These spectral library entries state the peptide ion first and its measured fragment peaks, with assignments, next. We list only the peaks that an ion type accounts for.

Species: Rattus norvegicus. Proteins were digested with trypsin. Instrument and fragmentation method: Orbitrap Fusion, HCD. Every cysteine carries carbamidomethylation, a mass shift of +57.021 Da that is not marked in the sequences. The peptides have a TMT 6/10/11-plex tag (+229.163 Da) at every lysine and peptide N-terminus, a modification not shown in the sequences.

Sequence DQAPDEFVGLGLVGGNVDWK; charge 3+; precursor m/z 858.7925
{120.081, 0.456} immonium F
{143.118, 0.082} internal GL-28
{171.113, 0.040} internal GL
{213.087, 0.080} internal PD
{214.118, 0.023} internal NV
{228.134, 0.061} internal GLG
{229.093, 0.026} internal GGN
{230.170, 0.270} cleaved tag
{304.166, 0.043} internal FVG
{327.203, 0.023} internal VGLG
{328.161, 0.050} internal VGGN
{342.130, 0.191} internal PDE
{345.197, 0.093} b_1
{376.276, 0.347} y_1
{445.261, 0.048} a_2
{473.256, 0.199} b_2
{489.198, 0.022} internal PDEF
{516.299, 0.108} a_3
{544.293, 0.687} b_3
{562.355, 0.676} y_2
{677.383, 0.305} y_3
{756.373, 0.381} b_5
{776.451, 0.079} y_4
{885.416, 1.000} b_6
{890.494, 0.058} y_5
{947.515, 0.129} y_6
{987.510, 0.036} y_7-17
{1004.537, 0.318} y_7
{1014.474, 0.068} b_7-18
{1032.484, 0.674} b_7
{1103.604, 0.119} y_8
{1131.553, 0.119} b_8
{1170.564, 0.029} b_9-18
{1188.573, 0.368} b_9
{1216.688, 0.029} y_9
{1273.703, 0.038} y_10
{1301.658, 0.032} b_10
{1358.681, 0.066} b_11
Probability: 99%